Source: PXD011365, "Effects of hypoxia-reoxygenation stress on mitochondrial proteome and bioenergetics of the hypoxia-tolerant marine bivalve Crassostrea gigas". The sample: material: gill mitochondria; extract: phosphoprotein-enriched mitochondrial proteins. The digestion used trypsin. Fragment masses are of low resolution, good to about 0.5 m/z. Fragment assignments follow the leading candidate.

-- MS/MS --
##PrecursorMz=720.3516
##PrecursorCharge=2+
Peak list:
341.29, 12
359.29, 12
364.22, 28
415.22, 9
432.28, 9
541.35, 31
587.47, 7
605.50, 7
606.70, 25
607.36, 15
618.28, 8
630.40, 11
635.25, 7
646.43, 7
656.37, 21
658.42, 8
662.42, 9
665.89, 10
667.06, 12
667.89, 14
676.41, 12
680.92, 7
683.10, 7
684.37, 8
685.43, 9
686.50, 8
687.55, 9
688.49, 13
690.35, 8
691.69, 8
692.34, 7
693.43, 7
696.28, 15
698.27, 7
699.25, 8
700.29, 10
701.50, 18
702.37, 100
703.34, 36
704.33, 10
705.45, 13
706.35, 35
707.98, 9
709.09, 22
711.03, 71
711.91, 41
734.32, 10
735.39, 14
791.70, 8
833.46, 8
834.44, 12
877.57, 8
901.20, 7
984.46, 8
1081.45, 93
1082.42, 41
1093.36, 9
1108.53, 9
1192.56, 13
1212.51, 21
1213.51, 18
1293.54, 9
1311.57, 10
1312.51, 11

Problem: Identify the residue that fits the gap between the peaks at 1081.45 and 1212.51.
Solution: A gap of 131.06 fits methionine (M), residue mass 131.04.

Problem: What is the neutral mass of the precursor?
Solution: It comes to 1438.689 Da, via (m/z − 1.00728) × 2.

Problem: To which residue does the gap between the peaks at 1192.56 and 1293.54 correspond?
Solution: With a residue mass of 101.05, threonine (T) matches the gap of 100.98.

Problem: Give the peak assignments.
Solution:
984.46 y8
1081.45 y9
541.35 y9²⁺
1212.51 y10
606.70 y10²⁺
1311.57 y11
656.37 y11²⁺
359.29 b3
1093.36 b9
1192.56 b10
1293.54 b11
341.29 b3-H2O
711.03 p-H2O²⁺
1082.42 y9+i
1213.51 y10+i

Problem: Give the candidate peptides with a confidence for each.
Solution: KVMPC[Carbamidomethyl]YQGEVTK [almost certain]

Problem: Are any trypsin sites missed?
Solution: No cut occurred after K1, so the count is 1.

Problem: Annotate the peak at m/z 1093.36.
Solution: Ion b9 is the peak at m/z 1093.36: the first 9 residues (KVMPCYQGE), charge 1+.

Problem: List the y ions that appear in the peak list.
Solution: y8, y9, y10 and y11.